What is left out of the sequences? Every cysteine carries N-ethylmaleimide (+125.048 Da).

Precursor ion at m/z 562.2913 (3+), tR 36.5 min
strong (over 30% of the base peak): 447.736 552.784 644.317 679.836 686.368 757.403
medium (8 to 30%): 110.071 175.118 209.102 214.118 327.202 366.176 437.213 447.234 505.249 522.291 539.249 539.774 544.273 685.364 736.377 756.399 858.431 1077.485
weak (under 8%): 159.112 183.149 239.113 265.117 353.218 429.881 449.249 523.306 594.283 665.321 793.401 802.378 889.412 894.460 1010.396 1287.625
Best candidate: VNLAPISTSHATSSGSR
Confidence: 99%
Modifications: none
Monoisotopic mass: 1683.8540 Da
Mass error: -1.2 ppm
Share of listed intensity explained: 42%
Cleavages seen: 10 of 16
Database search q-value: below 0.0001
Cleavage: one end was not made by the enzyme
Peak labels:
imm H: 110.071
y1: 175.118
int(HA): 209.102
b2: 214.118
b3: 327.202
y11^2: 539.249
y6: 594.283
y13^2: 644.317
y7: 665.321
y14^2: 679.836
y15^2: 736.377
y16^2: 793.401
y8: 802.378
y9: 889.412
y11: 1077.485
y13: 1287.625

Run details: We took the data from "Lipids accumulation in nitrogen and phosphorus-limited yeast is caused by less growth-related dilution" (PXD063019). The study covers Yarrowia lipolytica and Rhodotorula toruloides. Sample conditions: strain: IFO0880; material: cells; method: label-free data-dependent acquisition, Orbitrap Fusion Lumos. Protease used: trypsin. The spectra were recorded with HCD fragmentation.